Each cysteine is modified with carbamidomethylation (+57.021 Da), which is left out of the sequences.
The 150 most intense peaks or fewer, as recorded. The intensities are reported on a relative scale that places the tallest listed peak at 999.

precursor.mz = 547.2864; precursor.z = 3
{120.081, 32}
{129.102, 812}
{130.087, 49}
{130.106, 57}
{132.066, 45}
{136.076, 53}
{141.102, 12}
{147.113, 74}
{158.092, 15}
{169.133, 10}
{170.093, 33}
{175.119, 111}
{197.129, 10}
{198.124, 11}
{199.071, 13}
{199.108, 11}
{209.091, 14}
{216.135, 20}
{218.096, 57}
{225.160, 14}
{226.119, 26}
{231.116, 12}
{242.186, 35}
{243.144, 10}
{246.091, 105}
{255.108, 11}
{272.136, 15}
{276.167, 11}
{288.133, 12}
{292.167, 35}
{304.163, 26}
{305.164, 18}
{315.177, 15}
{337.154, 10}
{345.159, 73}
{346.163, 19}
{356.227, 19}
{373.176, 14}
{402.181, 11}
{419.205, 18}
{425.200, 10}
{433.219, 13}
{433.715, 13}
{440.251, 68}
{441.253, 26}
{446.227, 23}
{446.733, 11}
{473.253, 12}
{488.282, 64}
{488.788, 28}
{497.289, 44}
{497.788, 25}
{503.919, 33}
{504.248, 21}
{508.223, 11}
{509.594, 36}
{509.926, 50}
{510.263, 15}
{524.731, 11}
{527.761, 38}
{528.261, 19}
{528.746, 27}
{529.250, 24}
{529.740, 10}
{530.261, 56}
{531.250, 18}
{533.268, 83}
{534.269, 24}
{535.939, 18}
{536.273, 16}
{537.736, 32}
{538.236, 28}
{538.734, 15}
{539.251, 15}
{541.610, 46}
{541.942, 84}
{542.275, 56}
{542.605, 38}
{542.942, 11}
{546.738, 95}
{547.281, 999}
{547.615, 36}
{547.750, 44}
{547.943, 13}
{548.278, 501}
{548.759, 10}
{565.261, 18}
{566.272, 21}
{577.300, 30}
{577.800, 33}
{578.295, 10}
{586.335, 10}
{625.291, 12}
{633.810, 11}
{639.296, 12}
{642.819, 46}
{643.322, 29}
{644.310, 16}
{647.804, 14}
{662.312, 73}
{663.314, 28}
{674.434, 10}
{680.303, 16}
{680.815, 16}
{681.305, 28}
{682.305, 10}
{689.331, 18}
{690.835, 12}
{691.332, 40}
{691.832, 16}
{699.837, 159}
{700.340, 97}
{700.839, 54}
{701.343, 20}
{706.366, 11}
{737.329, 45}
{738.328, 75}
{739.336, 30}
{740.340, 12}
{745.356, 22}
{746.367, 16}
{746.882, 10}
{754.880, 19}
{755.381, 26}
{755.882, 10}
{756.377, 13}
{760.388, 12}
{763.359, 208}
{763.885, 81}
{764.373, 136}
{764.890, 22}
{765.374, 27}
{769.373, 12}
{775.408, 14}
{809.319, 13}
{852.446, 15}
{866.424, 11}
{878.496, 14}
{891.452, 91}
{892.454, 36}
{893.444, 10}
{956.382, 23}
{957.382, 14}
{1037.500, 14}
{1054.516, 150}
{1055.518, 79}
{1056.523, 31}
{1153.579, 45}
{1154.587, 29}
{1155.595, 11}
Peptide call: IKNMVYKTETQER
P(correct): 99%
Molecular formula: C70H118N20O23S; Calculated monoisotopic mass: 1638.8399 Da; Precursor mass error: -1.6 ppm; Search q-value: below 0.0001; Protein: C3/C5 convertase (LOC127363596, A0A8C4EH92); Location: 411-423; Taxon: Dicentrarchus labrax; Observed mass: 1638.837 Da
Matched peaks:
| m/z | ion |
|---|---|
| 763.359 | y6 |
| 699.837 | y11^2 |
| 1054.516 | y8 |
| 175.119 | y1 |
| 700.340 | y11^2 13C |
| 891.452 | y7 |
| 541.942 | parent-17^3 13C |
| 533.268 | y4 |
| 763.885 | y12^2 |
| 1055.518 | y8 13C |
| 662.312 | y5 |
| 345.159 | NMV internal |
| 542.275 | parent-17^3 13C2 |
| 700.839 | y11^2 13C2 |
| 136.076 | imm Y |
| 509.926 | y12^3 13C |
| 541.610 | parent-17^3 |
| 642.819 | y10^2 |
| 1153.579 | y9 |
| 691.332 | y11-17^2 |
| 527.761 | y8^2 |
| 542.605 | parent-17^3 13C3 |
| 892.454 | y7 13C |
| 509.594 | y12^3 |
| 242.186 | b2 |
| 577.800 | y9^2 13C |
| 1056.523 | y8 13C2 |
| 577.300 | y9^2 |
| 643.322 | y10^2 13C |
| 1154.587 | y9 13C |
| 663.314 | y5 13C |
| 304.163 | y2 |
| 755.381 | y12-17^2 |
| 534.269 | y4 13C |
| 446.227 | y7^2 |
| 745.356 | y6-18 |
| 701.343 | y11^2 13C3 |
| 528.261 | y8^2 13C |
| 356.227 | b3 |
| 346.163 | NMV internal 13C |
| 754.880 | y12-18^2 |
| 691.832 | y11-17^2 13C |
| 510.263 | y12^3 13C2 |
| 158.092 | y1-17 |
| 1037.500 | y8-17 |
| 225.160 | b2-17 |
| 373.176 | y6-18^2 |
| 756.377 | y12-17^2 13C2 |
| 690.835 | y11-18^2 |
| 473.253 | KNMV internal |
| 508.223 | NMVY internal |
| 1155.595 | y9 13C2 |
| 633.810 | y10-18^2 |
| 446.733 | y7^2 13C |
| 586.335 | b5 |
| 755.882 | y12-17^2 13C |

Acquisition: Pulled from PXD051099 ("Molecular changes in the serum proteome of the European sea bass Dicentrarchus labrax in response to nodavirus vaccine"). Sample organism: Dicentrarchus labrax. Experimental condition: material: blood serum. The digestion used trypsin. Measurements were performed with Orbitrap Exploris 480 as the instrument.